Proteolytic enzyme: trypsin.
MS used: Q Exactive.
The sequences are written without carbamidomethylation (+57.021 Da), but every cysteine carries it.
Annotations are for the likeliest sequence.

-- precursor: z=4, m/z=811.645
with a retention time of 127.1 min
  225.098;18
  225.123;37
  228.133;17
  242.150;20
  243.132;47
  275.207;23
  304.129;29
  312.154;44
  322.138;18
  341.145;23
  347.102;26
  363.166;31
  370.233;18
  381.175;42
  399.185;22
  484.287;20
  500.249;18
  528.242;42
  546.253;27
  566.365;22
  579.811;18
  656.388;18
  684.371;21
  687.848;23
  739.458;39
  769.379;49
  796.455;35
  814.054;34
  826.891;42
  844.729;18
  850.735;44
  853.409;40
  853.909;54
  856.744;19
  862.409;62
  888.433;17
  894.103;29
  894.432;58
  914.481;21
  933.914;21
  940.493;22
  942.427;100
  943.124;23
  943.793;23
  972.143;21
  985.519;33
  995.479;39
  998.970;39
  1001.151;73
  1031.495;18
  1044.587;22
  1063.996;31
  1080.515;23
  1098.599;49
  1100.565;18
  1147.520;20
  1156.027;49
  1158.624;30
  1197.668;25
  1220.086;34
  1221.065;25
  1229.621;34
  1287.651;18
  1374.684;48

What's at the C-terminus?
The residue is lysine (K).

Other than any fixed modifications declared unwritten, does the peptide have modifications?
No, none to report.

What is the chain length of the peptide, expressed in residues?
Number of residues: 27.

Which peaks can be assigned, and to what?
b2-H2O (225.123) | int IQ (242.150) | b2 (243.132) | y2 (275.207) | int SSF-H2O (304.129) | b3-H2O (312.154) | int SSF (322.138) | int CAD (347.102) | int NTF (363.166) | b4-H2O (399.185) | b5-H2O (546.253) | y4 (566.365) | y9 2+ (579.811) | y11 2+ (687.848) | y12 2+ (769.379) | y6 (796.455) | y13 2+ (826.891) | y14-H2O 2+ (853.409) | b15 2+ (853.909) | y14 2+ (862.409) | y22 3+ (894.103) | y22 3+ M+1 (894.432) | y15-NH3 2+ (933.914) | y15 2+ (942.427) | y23 3+ (943.124) | y24 3+ (972.143) | y16 2+ (998.970) | y25 3+ (1001.151) | y8 (1044.587) | b10-H2O (1100.565) | y19-NH3 2+ (1147.520) | y19 2+ (1156.027) | y9 (1158.624) | y20 2+ (1220.086) | b11-H2O (1229.621) | y10 (1287.651) | y11 (1374.684)

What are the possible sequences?
ELSSFIQKGQELCADYSENTFTEYKKK
Match confidence: almost certain, 99%

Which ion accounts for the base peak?
m/z 942.427: y15 2+, the last 15 residues (CADYSENTFTEYKKK), charge 2+.

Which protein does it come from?
Vitamin D-binding protein (GC, Q3MHN5, Bos taurus), residues 394 to 420.

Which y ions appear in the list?
y2, y4, y6, y8, y9, y10, y11, y12, y13, y14, y15, y16, y19, y20, y22, y23, y24 and y25.